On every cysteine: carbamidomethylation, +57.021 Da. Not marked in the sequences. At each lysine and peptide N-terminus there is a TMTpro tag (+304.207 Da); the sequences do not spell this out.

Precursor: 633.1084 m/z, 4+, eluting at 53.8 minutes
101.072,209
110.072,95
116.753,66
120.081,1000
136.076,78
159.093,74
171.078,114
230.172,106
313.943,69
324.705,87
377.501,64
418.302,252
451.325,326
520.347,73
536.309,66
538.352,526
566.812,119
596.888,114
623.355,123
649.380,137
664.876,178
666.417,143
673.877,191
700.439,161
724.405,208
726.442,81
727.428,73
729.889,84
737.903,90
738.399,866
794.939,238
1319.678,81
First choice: LQDREWLTELFQQSK
Probability correct: 99%
Also possible: none
PTMs: only the fixed ones
Calculated mass: 2528.3884 Da
Mass error: +6.3 ppm
From protein: Eukaryotic translation initiation factor 4 gamma 2 (Eif4g2, Q62448)
Protein positions: 683-697
Organism: Mus musculus
Precursor neutral mass: 2528.404 Da
Order not fixed by the main ion series: Q2-W6, F11-Q12
Peak annotations:
  101.072 imm. Q
  120.081 imm. F
  159.093 imm. W
  324.705 y3-H2O++
  418.302 b1+
  451.325 y1+
  520.347 y2-H2O+
  538.352 y2+
  566.812 b6++
  623.355 b7++
  664.876 b8-H2O++
  666.417 y3+
  673.877 b8++
  729.889 b9-NH3++
  738.399 b9++
  794.939 b10++

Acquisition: Source species: Mus musculus. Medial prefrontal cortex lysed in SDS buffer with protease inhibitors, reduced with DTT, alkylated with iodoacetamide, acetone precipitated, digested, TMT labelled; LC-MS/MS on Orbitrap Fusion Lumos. The sample: material: medial prefrontal cortex. Proteins were cut into peptides with trypsin. The mass spectrometer used for acquisition was Orbitrap Fusion Lumos.